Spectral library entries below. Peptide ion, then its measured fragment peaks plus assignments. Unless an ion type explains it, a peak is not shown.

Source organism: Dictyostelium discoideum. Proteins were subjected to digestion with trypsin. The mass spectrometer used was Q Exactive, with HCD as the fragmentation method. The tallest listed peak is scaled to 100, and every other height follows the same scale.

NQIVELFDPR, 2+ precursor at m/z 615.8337
272.173 (100.0) = y(2)
243.110 (37.5) = b(2)
86.097 (16.3) = imm. L/I
226.083 (13.5) = b(2)-NH3
175.120 (13.2) = y(1)
356.194 (12.0) = b(3)
875.467 (11.0) = y(7)
87.056 (8.7) = a(1)
988.546 (6.4) = y(8)
776.391 (6.3) = y(6)
255.145 (5.4) = y(2)-NH3
339.167 (4.5) = b(3)-NH3
120.082 (4.1) = imm. F
647.350 (3.0) = y(5)
88.040 (1.6) = imm. D
215.115 (1.3) = a(2)
102.056 (1.3) = imm. E
213.160 (1.2) = int IV
Probability: 0.99

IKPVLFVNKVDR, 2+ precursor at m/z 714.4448
593.854 (100.0) = y(10)++
1186.697 (89.1) = y(10)
877.489 (50.4) = y(7)
197.129 (47.2) = int PV
169.134 (44.5) = int PV-CO
990.575 (44.1) = y(8)
175.119 (38.1) = y(1)
730.420 (31.6) = y(6)
310.214 (22.1) = int PVL
631.351 (18.7) = y(5)
495.790 (16.2) = y(8)++
120.082 (15.6) = imm. F
242.186 (10.1) = b(2)
517.312 (8.1) = y(4)
1090.639 (7.3) = y(9) isotope
657.901 (7.2) = y(11)++
1089.633 (7.2) = y(9)
Probability: 0.99

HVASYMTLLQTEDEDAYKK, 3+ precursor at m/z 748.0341
772.350 (100.0) = b(7)-H2O
1098.499 (91.9) = y(9)
790.357 (73.2) = b(7)
903.442 (67.2) = b(8)
209.141 (54.1) = a(2)
237.135 (50.1) = b(2)
386.676 (49.0) = b(7)-H2O++
689.309 (47.5) = b(6)
1209.534 (44.5) = y(10)-NH3
997.451 (40.3) = y(8)
558.269 (38.1) = b(5)
868.409 (35.8) = y(7)
885.432 (35.7) = b(8)-H2O
1226.564 (30.5) = y(10)
1339.652 (28.0) = y(11)
275.209 (27.9) = y(2)
509.313 (27.5) = y(4)
753.380 (25.6) = y(6)
395.682 (24.5) = b(7)++
1016.529 (22.6) = b(9)
438.274 (21.2) = y(3)
540.261 (21.2) = b(5)-H2O
290.163 (19.3) = b(3)-H2O
1208.542 (18.9) = y(10)-H2O
605.273 (18.7) = y(10)-NH3++
242.151 (16.3) = int LQ
245.077 (16.2) = int ED
443.219 (16.2) = b(8)-H2O++
292.166 (14.8) = int YK
431.143 (14.4) = int DEDA
624.334 (14.2) = y(5)
395.203 (13.2) = b(4)
1080.481 (12.5) = y(9)-H2O
604.776 (12.1) = y(10)-H2O++
Probability: 0.99

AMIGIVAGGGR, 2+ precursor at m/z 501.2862
86.097 (100.0) = imm. L/I
686.396 (54.2) = y(8)
175.091 (49.0) = a(2)
516.290 (48.3) = y(6)
203.086 (41.2) = b(2)
417.222 (32.2) = y(5)
799.481 (19.9) = y(9)
346.184 (19.5) = y(4)
72.082 (12.7) = imm. V
171.114 (10.2) = int IG
629.376 (8.8) = y(7)
175.119 (5.4) = y(1)
143.118 (5.3) = int IG-CO
158.093 (5.2) = y(1)-NH3
302.154 (4.2) = int MIG
104.054 (3.8) = imm. M
373.189 (3.7) = b(4)
284.198 (3.2) = int IGI
329.155 (2.9) = y(4)-NH3
Probability: 0.99